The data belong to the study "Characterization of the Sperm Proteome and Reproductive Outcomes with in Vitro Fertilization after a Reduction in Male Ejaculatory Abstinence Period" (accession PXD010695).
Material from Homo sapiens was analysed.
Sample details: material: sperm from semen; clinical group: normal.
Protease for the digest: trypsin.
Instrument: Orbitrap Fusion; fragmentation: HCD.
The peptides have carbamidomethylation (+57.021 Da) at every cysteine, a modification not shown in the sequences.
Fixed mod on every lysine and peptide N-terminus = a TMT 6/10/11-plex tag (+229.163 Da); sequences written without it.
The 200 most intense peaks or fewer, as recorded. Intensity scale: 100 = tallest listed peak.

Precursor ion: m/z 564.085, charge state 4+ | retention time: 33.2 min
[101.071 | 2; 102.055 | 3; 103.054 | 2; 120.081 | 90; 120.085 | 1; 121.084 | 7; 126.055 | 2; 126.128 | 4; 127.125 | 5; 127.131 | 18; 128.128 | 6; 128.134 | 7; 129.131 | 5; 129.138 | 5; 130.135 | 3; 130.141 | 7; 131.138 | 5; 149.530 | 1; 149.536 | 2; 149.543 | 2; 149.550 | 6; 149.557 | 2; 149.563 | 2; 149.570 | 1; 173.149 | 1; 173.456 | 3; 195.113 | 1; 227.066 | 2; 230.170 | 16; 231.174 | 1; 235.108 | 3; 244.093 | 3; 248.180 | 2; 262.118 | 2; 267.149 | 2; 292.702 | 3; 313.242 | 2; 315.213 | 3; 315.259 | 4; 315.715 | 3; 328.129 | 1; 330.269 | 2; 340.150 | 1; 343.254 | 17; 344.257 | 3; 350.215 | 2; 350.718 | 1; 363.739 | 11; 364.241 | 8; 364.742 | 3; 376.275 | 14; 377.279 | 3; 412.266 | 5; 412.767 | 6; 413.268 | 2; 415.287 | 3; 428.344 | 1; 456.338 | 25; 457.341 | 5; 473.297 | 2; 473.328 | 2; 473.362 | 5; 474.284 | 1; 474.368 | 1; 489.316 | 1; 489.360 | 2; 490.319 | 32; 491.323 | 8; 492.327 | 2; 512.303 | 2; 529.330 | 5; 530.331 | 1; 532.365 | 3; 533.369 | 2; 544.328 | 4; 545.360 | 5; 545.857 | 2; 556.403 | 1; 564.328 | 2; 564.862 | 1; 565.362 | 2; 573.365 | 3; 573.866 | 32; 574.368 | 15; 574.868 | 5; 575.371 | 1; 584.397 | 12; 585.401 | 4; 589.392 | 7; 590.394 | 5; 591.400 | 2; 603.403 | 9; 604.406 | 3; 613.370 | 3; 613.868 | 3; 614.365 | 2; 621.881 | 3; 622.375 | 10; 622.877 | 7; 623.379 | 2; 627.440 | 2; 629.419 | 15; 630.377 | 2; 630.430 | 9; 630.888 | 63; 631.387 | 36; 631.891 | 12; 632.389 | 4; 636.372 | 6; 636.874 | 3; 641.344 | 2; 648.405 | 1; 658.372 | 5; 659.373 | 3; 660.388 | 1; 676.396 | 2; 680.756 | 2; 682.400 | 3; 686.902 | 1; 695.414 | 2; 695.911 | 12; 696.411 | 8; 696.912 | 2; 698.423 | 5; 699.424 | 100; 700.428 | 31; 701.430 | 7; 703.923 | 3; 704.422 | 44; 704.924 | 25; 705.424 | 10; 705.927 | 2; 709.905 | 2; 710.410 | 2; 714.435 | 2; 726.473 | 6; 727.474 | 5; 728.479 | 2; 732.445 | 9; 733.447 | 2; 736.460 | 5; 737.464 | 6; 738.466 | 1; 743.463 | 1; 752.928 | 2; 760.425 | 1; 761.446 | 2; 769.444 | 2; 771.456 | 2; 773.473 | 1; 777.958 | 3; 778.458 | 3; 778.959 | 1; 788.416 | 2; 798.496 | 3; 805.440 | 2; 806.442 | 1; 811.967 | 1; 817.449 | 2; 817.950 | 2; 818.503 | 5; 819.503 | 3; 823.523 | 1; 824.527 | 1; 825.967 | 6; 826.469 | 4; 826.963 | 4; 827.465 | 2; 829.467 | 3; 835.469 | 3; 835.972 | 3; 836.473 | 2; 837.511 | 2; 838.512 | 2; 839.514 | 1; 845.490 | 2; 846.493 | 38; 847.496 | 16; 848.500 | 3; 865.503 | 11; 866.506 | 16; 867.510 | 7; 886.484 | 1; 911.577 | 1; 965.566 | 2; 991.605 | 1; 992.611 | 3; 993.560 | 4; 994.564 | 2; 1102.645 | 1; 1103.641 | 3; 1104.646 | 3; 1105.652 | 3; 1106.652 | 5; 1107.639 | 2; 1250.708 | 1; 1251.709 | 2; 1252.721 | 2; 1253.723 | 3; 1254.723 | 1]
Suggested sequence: LLQDFFNGKELNK - 99%
PTMs: only the fixed ones
Calculated monoisotopic mass: 2252.3137 Da
Explained intensity: 75%
Peak assignments: immonium Q = 101.071, immonium E = 102.055, immonium F = 120.081, immonium F isotope = 121.084, reporter ion = 126.128, reporter ion = 127.125, reporter ion = 127.131, reporter ion = 128.128, reporter ion = 128.134, reporter ion = 129.131, reporter ion = 129.138, reporter ion = 130.135, reporter ion = 130.141, reporter ion = 131.138, cleaved tag = 230.170, cleaved tag isotope = 231.174, int QD = 244.093, int FN = 262.118, a1 = 315.259, b1 = 343.254, b1 isotope = 344.257, y1 = 376.275, y1 isotope = 377.279, int GK = 415.287, a2 = 428.344, b2 = 456.338, b2 isotope = 457.341, y2-NH3 = 473.297, y2 = 490.319, y2 isotope = 491.323, y2 2nd isotope = 492.327, int NGK = 529.330, int NGK isotope = 530.331, int GKE = 544.328, y5 2+ = 545.360, y5 2+ isotope = 545.857, a3 = 556.403, y6 2+ = 573.866, y6 2+ isotope = 574.368, y6 2+ 2nd isotope = 574.868, y6 2+ 3rd isotope = 575.371, b3 = 584.397, b3 isotope = 585.401, y3 = 603.403, y3 isotope = 604.406, y7-H2O 2+ = 621.881, y7-NH3 2+ = 622.375, y7-NH3 2+ isotope = 622.877, y7-NH3 2+ 2nd isotope = 623.379, y7 2+ = 630.888, y7 2+ isotope = 631.387, y7 2+ 2nd isotope = 631.891, y7 2+ 3rd isotope = 632.389, int NGKE = 658.372, int NGKE isotope = 659.373, int FNGK = 676.396, b4-NH3 = 682.400, y8-H2O 2+ = 695.414, y8-NH3 2+ = 695.911, y8-NH3 2+ isotope = 696.411, y8-NH3 2+ 2nd isotope = 696.912, b4 = 699.424, b4 isotope = 700.428, b4 2nd isotope = 701.430, y8 2+ = 704.422, y8 2+ isotope = 704.924, y8 2+ 2nd isotope = 705.424, y8 2+ 3rd isotope = 705.927, y4-H2O = 714.435, y4 = 732.445, y4 isotope = 733.447, b9-NH3 2+ = 752.928, b9 2+ = 761.446, y9-NH3 2+ = 769.444, y9 2+ = 777.958, y9 2+ isotope = 778.458, y9 2+ 2nd isotope = 778.959, b10-NH3 2+ = 817.449, b10-NH3 2+ isotope = 817.950, a5 = 818.503, a5 isotope = 819.503, b10 2+ = 825.967, b10 2+ isotope = 826.469, b5-NH3 = 829.467, y10 2+ = 835.469, y10 2+ isotope = 835.972, y10 2+ 2nd isotope = 836.473, b5 = 846.493, b5 isotope = 847.496, b5 2nd isotope = 848.500, a6 = 965.566, b6 = 993.560, b6 isotope = 994.564
Probably mixed in: IFVFEPPPGVK [z=3] - y3 = 532.365, b3 = 589.392, y4 = 629.419, y5 = 726.473, b4 = 736.460, y6 = 823.523, b5 = 865.503